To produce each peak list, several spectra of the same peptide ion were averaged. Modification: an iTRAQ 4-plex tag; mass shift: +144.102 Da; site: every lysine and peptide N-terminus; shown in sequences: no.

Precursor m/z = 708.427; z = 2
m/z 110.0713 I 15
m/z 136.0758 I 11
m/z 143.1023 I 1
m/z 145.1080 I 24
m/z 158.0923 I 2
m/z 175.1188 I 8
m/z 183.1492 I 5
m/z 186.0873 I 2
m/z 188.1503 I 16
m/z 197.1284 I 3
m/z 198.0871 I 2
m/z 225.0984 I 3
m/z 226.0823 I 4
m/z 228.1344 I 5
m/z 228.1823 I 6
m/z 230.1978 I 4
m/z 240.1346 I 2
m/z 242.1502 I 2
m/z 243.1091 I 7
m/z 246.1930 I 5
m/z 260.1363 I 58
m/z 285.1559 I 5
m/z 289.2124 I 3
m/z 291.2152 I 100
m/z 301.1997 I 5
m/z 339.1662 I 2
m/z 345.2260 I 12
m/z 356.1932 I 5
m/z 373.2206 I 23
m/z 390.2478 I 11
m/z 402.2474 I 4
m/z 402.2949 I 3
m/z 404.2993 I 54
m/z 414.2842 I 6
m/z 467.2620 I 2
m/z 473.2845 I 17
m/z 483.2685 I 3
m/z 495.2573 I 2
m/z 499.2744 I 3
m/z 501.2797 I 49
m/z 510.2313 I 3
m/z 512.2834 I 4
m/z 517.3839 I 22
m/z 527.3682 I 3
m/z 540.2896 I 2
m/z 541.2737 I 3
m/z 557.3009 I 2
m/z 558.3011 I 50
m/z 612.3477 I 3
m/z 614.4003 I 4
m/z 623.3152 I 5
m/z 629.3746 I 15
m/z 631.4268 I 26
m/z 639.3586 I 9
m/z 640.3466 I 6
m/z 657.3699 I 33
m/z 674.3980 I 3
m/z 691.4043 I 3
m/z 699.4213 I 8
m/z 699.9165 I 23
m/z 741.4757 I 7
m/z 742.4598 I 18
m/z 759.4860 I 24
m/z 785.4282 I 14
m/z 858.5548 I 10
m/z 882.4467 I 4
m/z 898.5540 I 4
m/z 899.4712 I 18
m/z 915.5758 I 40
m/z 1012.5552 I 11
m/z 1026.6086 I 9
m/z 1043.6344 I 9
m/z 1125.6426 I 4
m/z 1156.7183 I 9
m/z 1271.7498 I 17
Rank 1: DLQGVQNLLK
Est. probability: 99%
Modified residues: only the fixed ones
Chemical formula: C57[13C]6H110N16[15N]2O18
Backbone bonds with an ion: 9 of 9
Order not fixed by the main ion series: none
Ion assignments: 291.22 y1; 260.14 b1; 404.30 y2; 558.30 b4; 501.28 b3; 915.58 y7; 657.37 b5; 631.43 y4; 145.11 whole tag; 759.49 y5; 373.22 b2; 699.92 precursor-NH3^2; 517.38 y3; 742.46 y5-NH3; 899.47 b7; 473.28 a3; 629.37 a5; 785.43 b6; 345.23 a2; 1012.56 b8; 858.55 y6; 1043.63 y8; 1156.72 y9; 1026.61 y8-NH3; 639.36 b5-H2O; 699.42 precursor-H2O^2; 243.11 int. QN; 640.35 b5-NH3; 228.13 int. VQ; 356.19 int. QNL; 285.16 int. QGV; 614.40 y4-NH3; 898.55 y7-NH3; 1125.64 b9; 882.45 b7-NH3; 483.27 b3-H2O; 541.27 b4-NH3; 242.15 int. LQ; 158.09 int. QG-CO; 186.09 int. QG; 540.29 b4-H2O

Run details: Sample: Plasmodium falciparum. Fragmentation method: HCD.